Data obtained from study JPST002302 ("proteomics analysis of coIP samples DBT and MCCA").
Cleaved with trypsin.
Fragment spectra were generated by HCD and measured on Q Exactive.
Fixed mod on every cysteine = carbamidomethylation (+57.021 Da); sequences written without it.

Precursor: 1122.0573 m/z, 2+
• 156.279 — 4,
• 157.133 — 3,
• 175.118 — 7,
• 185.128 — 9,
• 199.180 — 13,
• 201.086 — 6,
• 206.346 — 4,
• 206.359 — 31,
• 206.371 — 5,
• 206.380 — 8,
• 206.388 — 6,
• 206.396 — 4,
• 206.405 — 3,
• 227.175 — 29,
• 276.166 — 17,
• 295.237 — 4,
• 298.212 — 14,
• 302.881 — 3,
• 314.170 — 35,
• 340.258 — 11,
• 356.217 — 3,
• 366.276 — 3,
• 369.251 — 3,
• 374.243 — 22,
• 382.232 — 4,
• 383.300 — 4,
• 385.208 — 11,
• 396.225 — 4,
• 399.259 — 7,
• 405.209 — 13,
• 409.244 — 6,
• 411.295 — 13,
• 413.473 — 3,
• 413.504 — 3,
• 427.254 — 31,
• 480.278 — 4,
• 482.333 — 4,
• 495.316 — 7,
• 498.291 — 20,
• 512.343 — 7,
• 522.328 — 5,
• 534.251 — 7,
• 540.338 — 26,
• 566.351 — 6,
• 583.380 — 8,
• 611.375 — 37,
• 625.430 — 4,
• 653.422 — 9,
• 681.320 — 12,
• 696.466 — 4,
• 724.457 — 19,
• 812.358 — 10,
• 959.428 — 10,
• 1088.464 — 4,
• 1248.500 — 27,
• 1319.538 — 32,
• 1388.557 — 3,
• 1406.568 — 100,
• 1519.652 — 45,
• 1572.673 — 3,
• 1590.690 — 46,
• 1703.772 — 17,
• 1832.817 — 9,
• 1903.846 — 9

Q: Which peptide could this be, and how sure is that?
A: {"LLIAELAISACEFMFEETR": "99%"}

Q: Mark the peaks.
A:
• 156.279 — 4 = ?,
• 157.133 — 3 = int IA-CO,
• 175.118 — 7 = y1+,
• 185.128 — 9 = int IA,
• 199.180 — 13 = a2+,
• 201.086 — 6 = int AE,
• 206.346 — 4 = ?,
• 206.359 — 31 = ?,
• 206.371 — 5 = ?,
• 206.380 — 8 = ?,
• 206.388 — 6 = ?,
• 206.396 — 4 = ?,
• 206.405 — 3 = ?,
• 227.175 — 29 = b2+,
• 276.166 — 17 = y2+,
• 295.237 — 4 = ?,
• 298.212 — 14 = int LIA,
• 302.881 — 3 = ?,
• 314.170 — 35 = int IAE,
• 340.258 — 11 = b3+,
• 356.217 — 3 = ?,
• 366.276 — 3 = ?,
• 369.251 — 3 = ?,
• 374.243 — 22 = ?,
• 382.232 — 4 = ?,
• 383.300 — 4 = a4+,
• 385.208 — 11 = int AELA,
• 396.225 — 4 = ?,
• 399.259 — 7 = ?,
• 405.209 — 13 = y3+,
• 409.244 — 6 = ?,
• 411.295 — 13 = b4+,
• 413.473 — 3 = ?,
• 413.504 — 3 = ?,
• 427.254 — 31 = int LIAE,
• 480.278 — 4 = ?,
• 482.333 — 4 = ?,
• 495.316 — 7 = ?,
• 498.291 — 20 = ?,
• 512.343 — 7 = a5+,
• 522.328 — 5 = b5-H2O+,
• 534.251 — 7 = y4+,
• 540.338 — 26 = b5+,
• 566.351 — 6 = ?,
• 583.380 — 8 = ?,
• 611.375 — 37 = ?,
• 625.430 — 4 = a6+,
• 653.422 — 9 = b6+,
• 681.320 — 12 = y5+,
• 696.466 — 4 = a7+,
• 724.457 — 19 = b7+,
• 812.358 — 10 = y6+,
• 959.428 — 10 = y7+,
• 1088.464 — 4 = y8+,
• 1248.500 — 27 = y9+,
• 1319.538 — 32 = y10+,
• 1388.557 — 3 = y11-H2O+,
• 1406.568 — 100 = y11+,
• 1519.652 — 45 = y12+,
• 1572.673 — 3 = y13-H2O+,
• 1590.690 — 46 = y13+,
• 1703.772 — 17 = y14+,
• 1832.817 — 9 = y15+,
• 1903.846 — 9 = y16+